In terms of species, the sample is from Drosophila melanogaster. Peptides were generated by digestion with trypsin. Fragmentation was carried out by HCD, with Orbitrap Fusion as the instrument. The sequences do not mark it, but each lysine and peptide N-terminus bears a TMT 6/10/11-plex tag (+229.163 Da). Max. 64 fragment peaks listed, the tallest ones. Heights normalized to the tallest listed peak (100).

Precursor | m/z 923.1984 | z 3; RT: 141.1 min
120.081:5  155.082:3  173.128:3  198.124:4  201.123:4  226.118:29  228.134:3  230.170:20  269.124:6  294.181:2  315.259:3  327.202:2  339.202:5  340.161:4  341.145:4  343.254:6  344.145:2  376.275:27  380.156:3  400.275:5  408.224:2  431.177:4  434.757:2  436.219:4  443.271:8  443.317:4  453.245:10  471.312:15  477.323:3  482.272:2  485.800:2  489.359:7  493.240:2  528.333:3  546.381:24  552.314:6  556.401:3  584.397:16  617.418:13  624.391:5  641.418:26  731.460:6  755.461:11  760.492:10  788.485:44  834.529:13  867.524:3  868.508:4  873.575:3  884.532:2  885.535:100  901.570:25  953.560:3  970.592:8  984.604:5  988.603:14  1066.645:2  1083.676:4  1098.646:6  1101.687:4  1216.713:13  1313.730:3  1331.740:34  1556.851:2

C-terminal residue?
K, that is, lysine.

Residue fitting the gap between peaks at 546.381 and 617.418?
Subtraction gives 71.037, which matches the residue mass of alanine (A) (71.037).

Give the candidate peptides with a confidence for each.
LGALGFLSLDDPQLNVPGNAGLK - 0.99

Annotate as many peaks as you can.
885.535 [y7], 788.485 [b6], 1331.740 [b11], 226.118 [int. PQ], 376.275 [y1], 641.418 [b5], 901.570 [b7], 546.381 [y3], 230.170 [intact tag], 584.397 [b4], 471.312 [b3], 988.603 [b8], 617.418 [y4], 1216.713 [b10], 453.245 [int. PQLN], 760.492 [a6], 970.592 [b8-H2O], 443.271 [y7^2], 489.359 [y2], 552.314 [int. PQLNV], 343.254 [b1], 269.124 [int. PGN], 731.460 [y5], 1098.646 [y9], 339.202 [int. PQL], 984.604 [y8], 400.275 [b2], 120.081 [immonium F], 431.177 [int. SLDD], 1083.676 [b9-H2O], 201.123 [int. LS], 868.508 [y7-NH3], 198.124 [int. PQ-CO], 340.161 [int. PGNA], 1101.687 [b9], 341.145 [int. DPQ], 443.317 [a3], 228.134 [int. LN], 1313.730 [b11-H2O], 173.128 [int. LS-CO], 556.401 [a4], 873.575 [a7], 155.082 [int. PG], 315.259 [a1], 327.202 [int. LNV], 434.757 [y7-NH3^2], 344.145 [int. LDD], 1556.851 [b13]

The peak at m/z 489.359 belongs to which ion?
Ion y2 is the peak at m/z 489.359: the last 2 residues (LK), charge 1+.

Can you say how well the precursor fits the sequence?
The m/z calculates to 923.1968, so the error is +1.7 ppm.